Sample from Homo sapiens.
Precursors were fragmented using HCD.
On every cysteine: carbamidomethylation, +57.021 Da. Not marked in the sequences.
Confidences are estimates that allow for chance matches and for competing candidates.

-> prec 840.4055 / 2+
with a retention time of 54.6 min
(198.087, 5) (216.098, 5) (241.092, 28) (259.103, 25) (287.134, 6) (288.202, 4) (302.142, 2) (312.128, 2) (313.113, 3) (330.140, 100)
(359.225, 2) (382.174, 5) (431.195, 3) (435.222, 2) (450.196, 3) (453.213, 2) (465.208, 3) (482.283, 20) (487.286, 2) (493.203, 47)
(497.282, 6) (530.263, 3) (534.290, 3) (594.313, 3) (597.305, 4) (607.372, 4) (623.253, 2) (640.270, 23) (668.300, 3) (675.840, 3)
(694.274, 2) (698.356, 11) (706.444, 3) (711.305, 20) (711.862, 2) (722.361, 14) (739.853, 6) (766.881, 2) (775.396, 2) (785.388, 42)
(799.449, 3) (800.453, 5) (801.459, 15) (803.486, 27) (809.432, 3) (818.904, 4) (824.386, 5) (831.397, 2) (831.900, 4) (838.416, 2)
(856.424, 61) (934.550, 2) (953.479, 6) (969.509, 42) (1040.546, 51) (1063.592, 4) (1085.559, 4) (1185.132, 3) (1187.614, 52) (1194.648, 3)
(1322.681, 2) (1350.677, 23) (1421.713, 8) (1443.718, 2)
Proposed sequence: (+43.01)-SQAYFALASTDGHLR (almost certain, 99%)
Modifications: carbamylation on the N-terminus
Elemental formula: C73H110N22O24
Monoisotopic mass: 1678.8063 Da
Bonds covered: 12 of 14
Protein match: WD repeat-containing protein 43 (WDR43, Q15061)
Residues the ladder does not order: G12-H13, L14-R15
Peak annotations: {"288.20": "y2", "482.28": "y4", "597.31": "y5", "698.36": "y6", "785.39": "y7", "856.42": "y8", "969.51": "y9", "1040.55": "y10", "1187.61": "y11", "594.31": "y11²⁺", "1350.68": "y12", "675.84": "y12²⁺", "1421.71": "y13", "775.40": "y14²⁺", "259.10": "b2", "330.14": "b3", "493.20": "b4", "640.27": "b5", "711.31": "b6", "824.39": "b7", "838.42": "y8-H2O", "766.88": "y14-NH3²⁺", "241.09": "b2-H2O", "312.13": "b3-H2O", "313.11": "b3-NH3", "694.27": "b6-NH3", "302.14": "a3", "465.21": "a4", "831.40": "precursor-H2O²⁺", "831.90": "precursor-NH3²⁺", "382.17": "int AYF", "453.21": "int AYFA"}